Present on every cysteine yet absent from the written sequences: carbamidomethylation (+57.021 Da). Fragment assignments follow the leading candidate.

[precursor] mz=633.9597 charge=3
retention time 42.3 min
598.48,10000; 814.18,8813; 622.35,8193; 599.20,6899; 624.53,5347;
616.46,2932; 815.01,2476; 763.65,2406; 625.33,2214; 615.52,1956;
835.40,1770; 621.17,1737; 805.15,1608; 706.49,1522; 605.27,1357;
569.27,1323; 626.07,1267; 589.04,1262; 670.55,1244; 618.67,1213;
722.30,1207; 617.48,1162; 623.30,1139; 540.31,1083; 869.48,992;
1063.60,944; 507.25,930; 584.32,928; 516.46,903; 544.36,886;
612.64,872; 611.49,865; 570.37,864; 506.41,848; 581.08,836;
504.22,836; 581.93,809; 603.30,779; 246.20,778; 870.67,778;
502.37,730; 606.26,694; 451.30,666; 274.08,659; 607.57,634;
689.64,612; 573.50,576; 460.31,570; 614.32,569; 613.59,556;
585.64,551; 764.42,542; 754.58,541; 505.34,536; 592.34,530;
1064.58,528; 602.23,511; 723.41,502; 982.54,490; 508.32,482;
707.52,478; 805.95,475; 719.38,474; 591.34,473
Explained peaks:
a2 246.20
b2 274.08
y5 504.22
b9(2+) 516.46
y10(2+) 573.50
y16(3+) 581.08
b10-H2O(2+) 589.04
y6 605.27
y6 13C 606.26
y12(2+) 670.55
y7 706.49
y7 13C 707.52
y14(2+) 763.65
y15-H2O(2+) 805.15
y15(2+) 814.18
y8 869.48
y9 982.54
Likeliest peptide: CLTADGHYLYTTNSAGR
Conf.: 0.99
Molecular formula: C80H122N24O28S
Calculated mass: 1898.8581 Da
Error: -0.4 ppm
Matched intensity: 26%
Cleavages seen: 10 of 16
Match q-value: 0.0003
Species: Mus musculus
Precursor neutral mass: 1898.857 Da

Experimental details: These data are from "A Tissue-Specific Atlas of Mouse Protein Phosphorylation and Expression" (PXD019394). The analysed material came from Mus musculus. Experimental condition: run type: fraction series; material: brain; extract: whole proteome, in-gel tryptic digest; fraction: 1. The proteins underwent trypsin digestion. Peptides were fragmented with CID and the spectra were recorded on LTQ Orbitrap. Low-resolution MS/MS; allow 0.5 m/z on fragment masses.